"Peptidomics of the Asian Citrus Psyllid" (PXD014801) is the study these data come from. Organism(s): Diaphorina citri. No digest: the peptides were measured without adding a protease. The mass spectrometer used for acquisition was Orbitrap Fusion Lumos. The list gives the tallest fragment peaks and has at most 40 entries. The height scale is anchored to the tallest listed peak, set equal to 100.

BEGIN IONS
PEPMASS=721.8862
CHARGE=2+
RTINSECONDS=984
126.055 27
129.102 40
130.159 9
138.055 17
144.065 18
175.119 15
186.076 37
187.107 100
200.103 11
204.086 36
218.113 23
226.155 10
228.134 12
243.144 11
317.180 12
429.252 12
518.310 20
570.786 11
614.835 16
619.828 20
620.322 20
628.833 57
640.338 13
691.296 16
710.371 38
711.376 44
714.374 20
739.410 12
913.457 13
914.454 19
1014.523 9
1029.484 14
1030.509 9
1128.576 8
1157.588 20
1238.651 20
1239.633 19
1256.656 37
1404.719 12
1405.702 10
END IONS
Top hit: KNSTSPVSNNKVPA
Certainty: 90%
Mods: none; Elemental formula: C60H103N19O22; Precursor error: +3.7 ppm; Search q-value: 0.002
Matched peaks: 187.107 y2, 243.144 b2, 714.374 b7, 1029.484 b10, 1157.588 b11, 1256.656 b12, 628.833 b12^2, 711.376 y7-18, 570.786 b11-17^2, 1238.651 b12-18, 1239.633 b12-17, 619.828 b12-18^2, 620.322 b12-17^2, 640.338 internal-PVSNNK